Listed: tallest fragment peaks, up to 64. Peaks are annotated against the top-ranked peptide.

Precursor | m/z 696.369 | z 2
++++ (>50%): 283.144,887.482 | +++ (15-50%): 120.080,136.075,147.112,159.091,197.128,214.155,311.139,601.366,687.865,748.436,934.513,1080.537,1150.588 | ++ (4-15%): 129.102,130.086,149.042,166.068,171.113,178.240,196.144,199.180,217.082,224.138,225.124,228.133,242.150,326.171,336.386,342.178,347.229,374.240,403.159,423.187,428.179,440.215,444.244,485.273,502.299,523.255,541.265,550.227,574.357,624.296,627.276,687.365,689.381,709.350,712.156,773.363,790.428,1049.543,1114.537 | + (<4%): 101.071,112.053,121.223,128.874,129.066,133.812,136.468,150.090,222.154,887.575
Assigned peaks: 101.071 [a1], 120.080 [imm(F)], 129.102 [y1-H2O], 130.086 [y1-NH3], 147.112 [y1], 159.091 [imm(W)], 214.155 [a2], 224.138 [b2-H2O], 225.124 [b2-NH3], 242.150 [b2], 326.171 [b3-NH3], 342.178 [VQN internal], 374.240 [y3], 403.159 [TDW internal], 440.215 [b4-H2O], 485.273 [y4-NH3], 502.299 [y4], 550.227 [TDWF internal], 601.366 [y5], 627.276 [b5-NH3], 687.365 [precursor-H2O^2], 687.865 [precursor-H2O^2 iso1], 748.436 [y6], 773.363 [b6-H2O], 934.513 [y7], 1049.543 [y8], 1114.537 [b9-H2O], 1150.588 [y9]
Peptide call: QITDWFVQNLK, 99%
Chemical formula: C65H98N16O18
Theoretical neutral mass: 1390.7245 Da
Bond coverage: 8 of 10
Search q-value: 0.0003

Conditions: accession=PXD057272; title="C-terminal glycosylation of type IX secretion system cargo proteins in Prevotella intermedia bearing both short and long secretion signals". Sample: Prevotella intermedia ATCC 25611 = DSM 20706. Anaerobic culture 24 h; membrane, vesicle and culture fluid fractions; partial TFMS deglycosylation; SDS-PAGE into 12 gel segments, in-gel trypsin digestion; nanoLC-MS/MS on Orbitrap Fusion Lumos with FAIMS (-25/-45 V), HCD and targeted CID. Sample details: strain: ATCC 25611; medium: brain-heart infusion and tryptic soy broth with hemin, vitamin K and cysteine; time: 24 h growth. Digestion was done with trypsin. The peptide ions were fragmented by HCD; the mass spectrometer was Orbitrap Fusion Lumos.